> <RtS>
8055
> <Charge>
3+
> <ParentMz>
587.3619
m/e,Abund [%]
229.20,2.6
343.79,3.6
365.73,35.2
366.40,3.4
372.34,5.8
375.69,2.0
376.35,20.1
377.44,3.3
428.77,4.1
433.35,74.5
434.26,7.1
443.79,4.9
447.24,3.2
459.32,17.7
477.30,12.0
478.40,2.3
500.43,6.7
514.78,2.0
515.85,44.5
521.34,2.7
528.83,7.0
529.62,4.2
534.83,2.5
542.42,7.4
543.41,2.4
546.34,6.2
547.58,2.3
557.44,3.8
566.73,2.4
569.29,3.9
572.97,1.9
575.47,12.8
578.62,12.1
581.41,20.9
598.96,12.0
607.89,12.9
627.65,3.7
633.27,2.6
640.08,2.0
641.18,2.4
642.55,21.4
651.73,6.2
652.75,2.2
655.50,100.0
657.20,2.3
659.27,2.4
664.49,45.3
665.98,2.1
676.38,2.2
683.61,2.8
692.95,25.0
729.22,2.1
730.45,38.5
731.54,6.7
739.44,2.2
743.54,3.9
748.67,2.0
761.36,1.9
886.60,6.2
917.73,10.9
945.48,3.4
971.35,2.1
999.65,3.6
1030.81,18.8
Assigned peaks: 376.35 -> y1, 433.35 -> y2, 546.34 -> y3, 665.98 -> y11++, 739.44 -> b5, 886.60 -> b6, 999.65 -> b7, 500.43 -> b7++, 557.44 -> b9++, 664.49 -> b11++, 598.96 -> b10-H2O++, 655.50 -> b11-H2O++, 581.41 -> p-H2O+++, 377.44 -> y1 13C, 434.26 -> y2 13C
Sequence: (tmt)-EAVPLFIGGTLGK(tmt) (prob. 99%)
PTMs: a TMT 6/10/11-plex tag on the N-terminus and a TMT 6/10/11-plex tag on K13; Chemical formula: C77[13C]8H140N16[15N]2O21; Monoisotopic mass: 1759.0650 Da; Error: -0.6 ppm; Precursor neutral mass: 1759.064 Da

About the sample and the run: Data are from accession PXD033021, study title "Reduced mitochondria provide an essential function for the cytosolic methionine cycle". The material is from Paratrimastix pyriformis. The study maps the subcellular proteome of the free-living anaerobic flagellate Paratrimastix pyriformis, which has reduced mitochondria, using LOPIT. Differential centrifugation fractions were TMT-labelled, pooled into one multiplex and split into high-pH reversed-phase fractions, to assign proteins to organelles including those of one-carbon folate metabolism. The sample: material: cells; tmt channels: differential centrifugation subcellular fractions (LOPIT). The sample was digested using trypsin. Acquisition details: instrument Orbitrap Fusion, fragmentation CID. Low-resolution MS/MS; allow 0.5 m/z on fragment masses.